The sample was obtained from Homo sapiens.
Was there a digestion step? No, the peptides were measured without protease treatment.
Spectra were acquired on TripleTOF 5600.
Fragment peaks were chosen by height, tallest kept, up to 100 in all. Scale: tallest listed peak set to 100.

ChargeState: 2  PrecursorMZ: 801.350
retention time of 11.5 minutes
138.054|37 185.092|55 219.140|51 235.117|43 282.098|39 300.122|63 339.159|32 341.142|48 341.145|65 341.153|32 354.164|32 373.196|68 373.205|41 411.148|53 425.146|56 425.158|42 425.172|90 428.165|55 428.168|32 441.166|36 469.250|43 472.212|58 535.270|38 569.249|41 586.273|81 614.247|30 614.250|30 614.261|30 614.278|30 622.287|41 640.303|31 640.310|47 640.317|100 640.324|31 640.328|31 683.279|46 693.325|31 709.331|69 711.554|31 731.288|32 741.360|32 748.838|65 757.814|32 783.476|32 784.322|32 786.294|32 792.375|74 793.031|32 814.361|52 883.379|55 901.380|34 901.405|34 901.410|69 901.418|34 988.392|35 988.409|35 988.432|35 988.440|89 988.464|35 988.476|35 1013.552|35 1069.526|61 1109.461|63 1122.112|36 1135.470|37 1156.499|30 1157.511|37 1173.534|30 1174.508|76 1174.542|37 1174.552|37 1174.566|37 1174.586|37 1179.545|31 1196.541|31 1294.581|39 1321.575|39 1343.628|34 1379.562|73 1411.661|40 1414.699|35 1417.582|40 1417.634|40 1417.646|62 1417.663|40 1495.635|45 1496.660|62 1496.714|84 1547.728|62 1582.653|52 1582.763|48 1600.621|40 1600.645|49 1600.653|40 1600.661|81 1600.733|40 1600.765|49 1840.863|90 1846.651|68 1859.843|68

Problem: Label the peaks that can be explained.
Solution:
640.303  y6
814.361  y8 +SS
901.405  y9 +S
988.432  y10 +S
1174.508  y11 +W
1417.582  y13 +DQ
757.814  y14++ +P
185.092  b2 +SP
300.122  b3 +D
428.168  b4 +Q
614.261  b5 +W
1196.541  b11
1496.660  b14 +SNV
748.838  b14++
622.287  y6-H2O
709.331  y7-H2O
883.379  y9-H2O
1156.499  y11-H2O
1157.511  y11-NH3
282.098  b3-H2O
411.148  b4-NH3
683.279  b6-H2O
1379.562  b13-H2O
341.145  PDQ internal
535.270  PHSNV internal

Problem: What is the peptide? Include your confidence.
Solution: SPDQWSSSSPHSNVS (0.99)

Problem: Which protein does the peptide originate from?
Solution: Neurogenic locus notch homolog protein 1 (NOTCH1, P46531), residues 2516 to 2530.

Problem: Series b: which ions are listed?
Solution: b2, b3, b4, b5, b11 and b14.